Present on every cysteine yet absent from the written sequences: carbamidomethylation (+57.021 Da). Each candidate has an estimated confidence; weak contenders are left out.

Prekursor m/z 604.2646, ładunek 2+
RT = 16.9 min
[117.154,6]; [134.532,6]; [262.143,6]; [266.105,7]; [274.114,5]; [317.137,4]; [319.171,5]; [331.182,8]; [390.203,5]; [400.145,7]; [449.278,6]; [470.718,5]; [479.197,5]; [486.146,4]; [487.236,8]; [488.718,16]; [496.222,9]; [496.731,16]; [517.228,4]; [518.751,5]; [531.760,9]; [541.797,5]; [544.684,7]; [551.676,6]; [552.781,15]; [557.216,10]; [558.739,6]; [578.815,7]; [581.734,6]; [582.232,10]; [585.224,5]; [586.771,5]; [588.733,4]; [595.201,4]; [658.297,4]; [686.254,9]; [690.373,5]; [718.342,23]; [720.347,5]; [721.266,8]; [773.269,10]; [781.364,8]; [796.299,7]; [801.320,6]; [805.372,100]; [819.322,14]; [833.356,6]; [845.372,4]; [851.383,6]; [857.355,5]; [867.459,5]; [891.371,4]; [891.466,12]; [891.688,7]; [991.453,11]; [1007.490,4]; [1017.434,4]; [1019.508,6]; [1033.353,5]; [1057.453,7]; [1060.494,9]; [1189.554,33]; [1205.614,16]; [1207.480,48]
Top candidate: DTWSDNVAGSR - confident, 99%
Modifications: none
Chemical formula: C49H74N16O20
Calculated mass: 1206.5265 Da
Precursor mass error: -9.8 ppm
Cleavages seen: 5 of 10
Observed mass: 1206.515 Da
Order not fixed by the main ion series: D1-T2, D5-V7, G9-R11
Fragment assignments:
319.171: y3
390.203: y4
496.222: y9^2+
718.342: y7
805.372: y8
991.453: y9

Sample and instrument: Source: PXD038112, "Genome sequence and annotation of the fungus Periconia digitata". Source species: Periconia digitata. The sample: strain: Y3 (CNCM I-4278); material: mycelium. enzyme=trypsin. Measured on timsTOF Pro.